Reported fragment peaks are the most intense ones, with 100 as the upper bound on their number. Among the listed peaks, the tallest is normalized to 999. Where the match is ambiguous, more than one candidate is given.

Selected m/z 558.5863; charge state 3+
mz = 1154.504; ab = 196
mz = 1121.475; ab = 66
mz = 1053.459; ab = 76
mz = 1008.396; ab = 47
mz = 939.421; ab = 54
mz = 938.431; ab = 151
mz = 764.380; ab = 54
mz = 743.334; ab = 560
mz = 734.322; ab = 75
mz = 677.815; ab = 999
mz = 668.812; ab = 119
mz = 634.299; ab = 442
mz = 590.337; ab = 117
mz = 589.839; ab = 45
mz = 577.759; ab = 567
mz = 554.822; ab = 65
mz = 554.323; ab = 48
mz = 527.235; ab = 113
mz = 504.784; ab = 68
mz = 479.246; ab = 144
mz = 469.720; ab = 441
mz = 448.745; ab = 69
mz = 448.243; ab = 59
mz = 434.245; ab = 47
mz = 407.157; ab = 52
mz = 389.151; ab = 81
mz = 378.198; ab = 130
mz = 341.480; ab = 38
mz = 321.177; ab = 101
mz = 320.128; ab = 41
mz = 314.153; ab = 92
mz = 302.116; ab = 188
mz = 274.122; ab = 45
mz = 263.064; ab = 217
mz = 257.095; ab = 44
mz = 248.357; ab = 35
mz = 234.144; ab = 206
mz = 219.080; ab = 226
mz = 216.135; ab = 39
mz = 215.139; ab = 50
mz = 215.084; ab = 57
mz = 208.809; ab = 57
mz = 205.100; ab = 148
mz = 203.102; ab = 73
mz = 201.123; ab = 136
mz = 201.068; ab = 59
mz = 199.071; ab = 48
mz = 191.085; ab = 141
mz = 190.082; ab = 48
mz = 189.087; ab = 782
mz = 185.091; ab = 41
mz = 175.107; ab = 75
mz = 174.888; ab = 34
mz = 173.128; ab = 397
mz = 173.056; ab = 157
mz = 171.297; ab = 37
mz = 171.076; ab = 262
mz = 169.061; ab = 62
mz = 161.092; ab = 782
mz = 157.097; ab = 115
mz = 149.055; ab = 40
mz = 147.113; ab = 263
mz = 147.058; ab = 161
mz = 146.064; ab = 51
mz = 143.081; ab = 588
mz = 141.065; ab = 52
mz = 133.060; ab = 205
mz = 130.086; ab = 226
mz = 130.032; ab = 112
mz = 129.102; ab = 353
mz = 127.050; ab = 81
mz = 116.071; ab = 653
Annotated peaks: {"y1 +K": 147.113, "y2 +S": 234.144, "y3 +S": 321.177, "y3(2+)": 161.092, "y4 +G": 378.198, "y5 +T": 479.246, "y7 +RE": 764.380, "y8 +C(+71.04)": 938.431, "y8(2+)": 469.720, "y9 +D": 1053.459, "y9(2+)": 527.235, "y10 +T": 1154.504, "y10(2+)": 577.759, "y11(2+) +I": 634.299, "y12(2+) +S": 677.815, "y13(2+) +M": 743.334, "b2 +ST": 189.087, "b3 +M": 320.128, "b4 +S": 407.157, "y1-H2O": 129.102, "y1-NH3": 130.086, "y2-H2O": 216.135, "y12-H2O(2+)": 668.812, "y13-H2O(2+)": 734.322, "b2-H2O": 171.076, "b3-H2O": 302.116, "b4-H2O": 389.151, "int. SI-CO": 173.128, "int. MS-CO": 191.085, "int. MS-H2O": 201.068, "int. SI": 201.123, "int. IT": 215.139, "int. MS": 219.080}
Best candidate: STMSITDC(+71.04)RETGSSK
How sure: 0.99
Other contenders: none close
PTMs: propionamide on C8
Calculated monoisotopic mass: 1672.7396 Da
Intensity explained: 68%
Cleavages seen: 12 of 14
Species: Bos taurus
Residues whose order the peaks leave open: S1-T2, R9-E10

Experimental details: The origin of the sample is Mus musculus. Sample details: strain: NIH-3T3; material: fibroblast cells; treatment: retroviral transduction of ARHGAP36-LAP; time: 24 hours after transduction; medium: DMEM with 10% calf serum; extract: LAP tandem affinity purification (anti-GFP and S-protein beads), on-bead digest. Digest: trypsin.